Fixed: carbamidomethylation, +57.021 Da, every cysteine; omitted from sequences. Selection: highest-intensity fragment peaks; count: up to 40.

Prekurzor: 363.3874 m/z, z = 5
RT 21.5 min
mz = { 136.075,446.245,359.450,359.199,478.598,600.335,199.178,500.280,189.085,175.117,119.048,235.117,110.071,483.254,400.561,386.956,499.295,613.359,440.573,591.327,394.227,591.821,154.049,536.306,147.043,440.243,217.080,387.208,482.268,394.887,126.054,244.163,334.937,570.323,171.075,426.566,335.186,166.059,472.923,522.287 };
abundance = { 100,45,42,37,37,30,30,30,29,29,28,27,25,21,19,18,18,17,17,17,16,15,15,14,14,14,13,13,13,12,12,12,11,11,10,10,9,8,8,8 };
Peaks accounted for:
175.12	y(1) +R
394.23	y(6)²⁺
536.31	y(8)²⁺ +QR
600.34	y(9)²⁺ +Q
400.56	y(9)³⁺
446.25	y(10)³⁺ +H
478.60	y(11)³⁺ +P
591.82	y(9)-NH3²⁺
110.07	imm. H
136.08	imm. Y
Hits:
  YSEPHQQRPPVYRR, good, 90%
Modified residues: none; Precursor mass error: -9.5 ppm; Matched intensity: 39%; Protein: Testis-expressed protein 13A (TEX13A, Q9BXU3); Residues: 363-376; Species: Homo sapiens; Order taken from the database: Y1-E3, Q7-R8, P9-R13

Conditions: Species of origin: Homo sapiens. Peptides were produced with trypsin as the protease. Tandem mass spectra were obtained by HCD.